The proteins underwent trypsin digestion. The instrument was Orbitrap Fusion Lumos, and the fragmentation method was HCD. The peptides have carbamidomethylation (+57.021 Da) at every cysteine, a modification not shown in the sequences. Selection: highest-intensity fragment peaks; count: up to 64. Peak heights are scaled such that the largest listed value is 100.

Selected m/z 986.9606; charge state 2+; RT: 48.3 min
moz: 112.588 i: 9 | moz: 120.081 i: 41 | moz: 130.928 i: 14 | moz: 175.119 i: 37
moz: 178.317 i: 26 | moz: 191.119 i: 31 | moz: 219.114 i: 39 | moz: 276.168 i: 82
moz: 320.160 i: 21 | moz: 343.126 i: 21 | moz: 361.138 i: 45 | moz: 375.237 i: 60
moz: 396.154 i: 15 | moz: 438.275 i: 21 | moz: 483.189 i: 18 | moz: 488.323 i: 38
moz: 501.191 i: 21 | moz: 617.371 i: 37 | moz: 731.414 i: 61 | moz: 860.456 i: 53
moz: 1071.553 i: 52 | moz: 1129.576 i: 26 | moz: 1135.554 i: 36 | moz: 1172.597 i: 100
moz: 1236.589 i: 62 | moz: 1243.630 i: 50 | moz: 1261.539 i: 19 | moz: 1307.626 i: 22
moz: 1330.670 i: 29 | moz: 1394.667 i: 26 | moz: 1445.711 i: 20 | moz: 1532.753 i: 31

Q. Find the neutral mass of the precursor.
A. Evaluating 2 × (m/z − 1.00728) gives 1971.907 Da.

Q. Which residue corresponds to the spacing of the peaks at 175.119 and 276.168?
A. A gap of 101.049 fits threonine (T), residue mass 101.048.

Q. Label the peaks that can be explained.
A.
| m/z | ion |
|---|---|
| 175.119 | y1 +R |
| 276.168 | y2 +T |
| 375.237 | y3 +V |
| 488.323 | y4 +L |
| 617.371 | y5 +E |
| 731.414 | y6 +N |
| 860.456 | y7 +E |
| 1135.554 | y9 +M[+15.9949]Q |
| 1236.589 | y10 +T |
| 1307.626 | y11 +A |
| 1394.667 | y12 +S |
| 219.114 | b2 +FA |
| 320.160 | b3 +T |
| 1071.553 | y9-64 |
| 1172.597 | y10-64 |
| 1243.630 | y11-64 |
| 1330.670 | y12-64 |
| 191.119 | a2 |
| 361.138 | int. TGSD |
| 120.081 | imm(F) |

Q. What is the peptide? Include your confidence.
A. FATGSDSATM[+15.9949]QENELVTR
Posterior probability: 99%

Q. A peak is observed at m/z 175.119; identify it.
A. m/z 175.119 corresponds to y1, i.e. the last residue (R), charge 1+.

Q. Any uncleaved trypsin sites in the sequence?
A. Missed sites: 0.

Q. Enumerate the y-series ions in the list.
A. y1, y2, y3, y4, y5, y6, y7, y9, y10, y11 and y12.

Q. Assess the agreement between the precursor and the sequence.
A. Error +11.3 ppm vs. calculated m/z 986.9495.